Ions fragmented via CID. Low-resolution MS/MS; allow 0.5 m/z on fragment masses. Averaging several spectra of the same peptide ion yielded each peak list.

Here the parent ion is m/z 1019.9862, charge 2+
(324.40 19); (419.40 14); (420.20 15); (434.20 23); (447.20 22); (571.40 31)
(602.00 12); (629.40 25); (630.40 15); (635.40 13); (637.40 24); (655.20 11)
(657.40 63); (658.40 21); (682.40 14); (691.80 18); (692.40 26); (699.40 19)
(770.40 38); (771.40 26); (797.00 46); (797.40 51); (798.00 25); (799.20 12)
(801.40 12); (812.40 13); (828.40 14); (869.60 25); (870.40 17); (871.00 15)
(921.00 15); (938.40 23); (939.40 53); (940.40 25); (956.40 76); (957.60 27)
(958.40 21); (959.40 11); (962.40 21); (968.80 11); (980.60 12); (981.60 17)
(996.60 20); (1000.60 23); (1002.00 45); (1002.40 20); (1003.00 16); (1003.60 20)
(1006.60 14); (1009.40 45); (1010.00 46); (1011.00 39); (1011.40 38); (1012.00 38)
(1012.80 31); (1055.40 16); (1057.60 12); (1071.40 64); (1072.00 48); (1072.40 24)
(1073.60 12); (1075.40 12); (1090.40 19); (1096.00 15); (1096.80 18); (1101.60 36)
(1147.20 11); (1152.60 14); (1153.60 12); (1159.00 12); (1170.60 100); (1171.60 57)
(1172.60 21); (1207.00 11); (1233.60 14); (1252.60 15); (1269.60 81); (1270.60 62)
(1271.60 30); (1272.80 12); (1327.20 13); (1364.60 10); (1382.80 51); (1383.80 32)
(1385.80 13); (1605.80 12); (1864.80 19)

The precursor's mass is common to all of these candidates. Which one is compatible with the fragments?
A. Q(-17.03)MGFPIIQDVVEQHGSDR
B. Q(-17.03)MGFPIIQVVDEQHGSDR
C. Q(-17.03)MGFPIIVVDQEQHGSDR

C

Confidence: high
Fragment assignments: 434.20 y4, 447.20 b4, 571.40 y5, 629.40 a6, 635.40 y11 2+, 657.40 b6, 658.40 b6 isotope, 682.40 y6-NH3, 691.80 y12 2+, 699.40 y6, 770.40 b7, 797.40 y14 2+, 828.40 y7, 869.60 b8, 870.40 b8 isotope, 938.40 y8-H2O, 956.40 y8, 957.60 y8 isotope, 1011.40 p-H2O 2+, 1071.40 y9, 1152.60 y10-H2O, 1153.60 y10-H2O isotope, 1170.60 y10, 1171.60 y10 isotope, 1252.60 y11-NH3, 1269.60 y11, 1270.60 y11 isotope, 1382.80 y12, 1383.80 y12 isotope, 1605.80 b14, 1864.80 b17